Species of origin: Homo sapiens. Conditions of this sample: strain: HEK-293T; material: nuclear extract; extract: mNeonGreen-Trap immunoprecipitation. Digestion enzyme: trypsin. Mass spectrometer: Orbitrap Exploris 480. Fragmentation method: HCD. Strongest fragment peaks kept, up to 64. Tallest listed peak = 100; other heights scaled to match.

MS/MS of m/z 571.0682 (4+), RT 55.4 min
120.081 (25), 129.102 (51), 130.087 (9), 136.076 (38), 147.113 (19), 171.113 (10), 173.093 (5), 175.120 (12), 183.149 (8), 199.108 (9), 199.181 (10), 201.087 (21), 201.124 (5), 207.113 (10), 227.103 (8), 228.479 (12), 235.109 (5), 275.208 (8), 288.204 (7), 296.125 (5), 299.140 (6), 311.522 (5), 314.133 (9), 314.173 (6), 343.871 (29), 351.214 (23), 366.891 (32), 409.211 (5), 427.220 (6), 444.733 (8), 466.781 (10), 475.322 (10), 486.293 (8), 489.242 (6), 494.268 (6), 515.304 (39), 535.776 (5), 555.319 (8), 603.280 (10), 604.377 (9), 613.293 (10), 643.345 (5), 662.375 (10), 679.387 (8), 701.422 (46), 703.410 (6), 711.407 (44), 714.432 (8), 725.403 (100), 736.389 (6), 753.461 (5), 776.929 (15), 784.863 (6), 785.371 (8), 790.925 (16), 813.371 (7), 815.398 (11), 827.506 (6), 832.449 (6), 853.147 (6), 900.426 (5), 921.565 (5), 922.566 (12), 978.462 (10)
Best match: VYFRLPRPPPPEMPESLKK
Reliability: very high, 99%
Modifications: none
Formula: C107H169N27O26S
Backbone bonds with an ion: 8 of 18
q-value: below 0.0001
Precursor neutral mass: 2280.244 Da
Order not fixed by the main ion series: V1-L5, P6-R7, P9-E12, P14-E15, S16-L17
Labelled peaks:
120.081 25 immonium F
129.102 51 y1-H2O
130.087 9 y1-NH3
136.076 38 immonium Y
147.113 19 y1
171.113 10 none
173.093 5 none
175.120 12 none
183.149 8 none
199.108 9 PE-CO internal
199.181 10 none
201.087 21 none
201.124 5 SL internal
207.113 10 none
227.103 8 PE internal
228.479 12 none
235.109 5 none
275.208 8 y2
288.204 7 none
296.125 5 PES-H2O internal
299.140 6 none
311.522 5 b7+++
314.133 9 PES internal
314.173 6 none
343.871 29 b8+++
351.214 23 y6++
366.891 32 none
409.211 5 none
427.220 6 PESL internal
444.733 8 none
466.781 10 b7++
475.322 10 y4
486.293 8 none
489.242 6 none
494.268 6 none
515.304 39 b8++
535.776 5 none
555.319 8 b9-NH3++
603.280 10 none
604.377 9 none
613.293 10 none
643.345 5 none
662.375 10 b5-NH3
679.387 8 b5
701.422 46 y6
703.410 6 none
711.407 44 none
714.432 8 none
725.403 100 b12++
736.389 6 none
753.461 5 none
776.929 15 none
784.863 6 none
785.371 8 none
790.925 16 b13++
813.371 7 none
815.398 11 none
827.506 6 none
832.449 6 y7
853.147 6 none
900.426 5 none
921.565 5 none
922.566 12 none
978.462 10 none